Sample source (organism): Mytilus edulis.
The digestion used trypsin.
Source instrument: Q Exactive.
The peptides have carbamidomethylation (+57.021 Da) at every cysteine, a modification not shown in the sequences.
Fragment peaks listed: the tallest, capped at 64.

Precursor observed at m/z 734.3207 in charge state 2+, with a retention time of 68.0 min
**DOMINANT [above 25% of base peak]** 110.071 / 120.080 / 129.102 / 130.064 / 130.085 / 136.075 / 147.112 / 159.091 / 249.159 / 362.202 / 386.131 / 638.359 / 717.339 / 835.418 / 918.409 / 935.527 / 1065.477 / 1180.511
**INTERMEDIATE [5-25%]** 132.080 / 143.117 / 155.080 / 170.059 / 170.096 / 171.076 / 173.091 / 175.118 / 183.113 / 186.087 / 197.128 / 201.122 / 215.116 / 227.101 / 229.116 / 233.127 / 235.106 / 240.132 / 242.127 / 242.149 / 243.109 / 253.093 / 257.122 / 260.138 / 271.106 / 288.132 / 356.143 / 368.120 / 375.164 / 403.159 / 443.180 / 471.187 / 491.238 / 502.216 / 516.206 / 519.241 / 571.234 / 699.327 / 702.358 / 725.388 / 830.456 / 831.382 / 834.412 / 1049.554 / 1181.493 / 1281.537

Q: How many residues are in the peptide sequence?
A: Residue count: 12.

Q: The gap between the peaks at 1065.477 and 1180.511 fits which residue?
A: The interval measures 115.034 and matches asparagine (N) with deamidation, residue mass 115.027.

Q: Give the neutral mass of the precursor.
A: Result 1466.627 Da; calc: (m/z − 1.00728) × 2.

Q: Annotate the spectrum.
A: y1 at 147.112 | y3 at 362.202 | y4 at 491.238 | y6 at 717.339 | y7 at 831.382 | y8 at 918.409 | y9 at 1065.477 | y10 at 1180.511 | y11 at 1281.537 | b2 at 288.132 | b3 at 403.159 | y1-H2O at 129.102 | y1-NH3 at 130.085 | y6-H2O at 699.327 | b3-NH3 at 386.131 | a2 at 260.138 | a3 at 375.164 | PEE internal at 356.143 | PEESQ internal at 571.234 | imm. F at 120.080 | imm. W at 159.091

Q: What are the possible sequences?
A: WTN(deam)FSNPEESQK, high

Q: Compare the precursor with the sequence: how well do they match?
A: The theoretical value, m/z 734.3230, yields a relative error of -3.1 ppm.